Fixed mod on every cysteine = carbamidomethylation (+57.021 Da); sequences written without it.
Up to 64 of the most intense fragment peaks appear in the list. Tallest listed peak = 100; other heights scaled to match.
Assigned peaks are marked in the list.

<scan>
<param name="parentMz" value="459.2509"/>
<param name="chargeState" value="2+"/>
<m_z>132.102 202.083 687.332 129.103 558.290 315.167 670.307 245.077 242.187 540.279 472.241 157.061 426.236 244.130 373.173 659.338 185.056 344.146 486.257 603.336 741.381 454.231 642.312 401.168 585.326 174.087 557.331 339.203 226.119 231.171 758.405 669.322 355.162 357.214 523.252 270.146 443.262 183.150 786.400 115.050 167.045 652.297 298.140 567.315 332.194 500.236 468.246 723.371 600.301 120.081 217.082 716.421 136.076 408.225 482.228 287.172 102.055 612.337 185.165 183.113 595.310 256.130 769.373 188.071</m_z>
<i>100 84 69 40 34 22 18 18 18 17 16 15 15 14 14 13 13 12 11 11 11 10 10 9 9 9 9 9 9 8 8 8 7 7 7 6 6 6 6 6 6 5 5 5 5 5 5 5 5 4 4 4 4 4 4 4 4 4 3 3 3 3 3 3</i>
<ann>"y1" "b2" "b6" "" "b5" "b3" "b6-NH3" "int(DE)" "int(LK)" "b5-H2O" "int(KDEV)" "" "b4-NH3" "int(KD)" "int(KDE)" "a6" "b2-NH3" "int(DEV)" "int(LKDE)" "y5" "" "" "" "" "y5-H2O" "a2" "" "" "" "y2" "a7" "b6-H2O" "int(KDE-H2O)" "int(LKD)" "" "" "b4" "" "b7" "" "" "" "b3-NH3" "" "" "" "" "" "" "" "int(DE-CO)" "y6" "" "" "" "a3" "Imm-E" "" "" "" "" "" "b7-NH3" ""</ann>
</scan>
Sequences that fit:
  SNLKDEVL	99%
Modified residues: none
Chemical formula: C39H68N10O15
Precursor mass error: +0.7 ppm
Share of listed intensity explained: 73%
Protein: Small ribosomal subunit protein uS5 (rps-2, P51403)
Order not shown by the fragments: S1-N2

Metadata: The biological source of the sample is Caenorhabditis elegans. The study asks whether the disordered C-terminal domain of the synaptonemal complex protein SYP-4 carries phosphorylation sites that regulate meiotic crossovers in C. elegans. HA-tagged SYP-4 was immunoprecipitated from meiotic nuclei of synchronised young adults (three biological replicates; two trypsin-digested, one chymotrypsin-digested) and analysed for phosphosites. There are no treatment or genotype comparisons. Recorded for this sample: strain: syp-4::ha(ie29); gfp::cosa-1(meIs8); genotype: HA-tagged SYP-4, GFP-tagged COSA-1; material: meiotic nuclei from germline; time: young adult (48 hours after L1); medium: peptone-enriched nematode growth medium with E. coli OP50; treatment: bait: anti-HA antibody (SYP-4::HA); extract: anti-HA immunoprecipitation, in-gel digestion. The proteins were cleaved with chymotrypsin.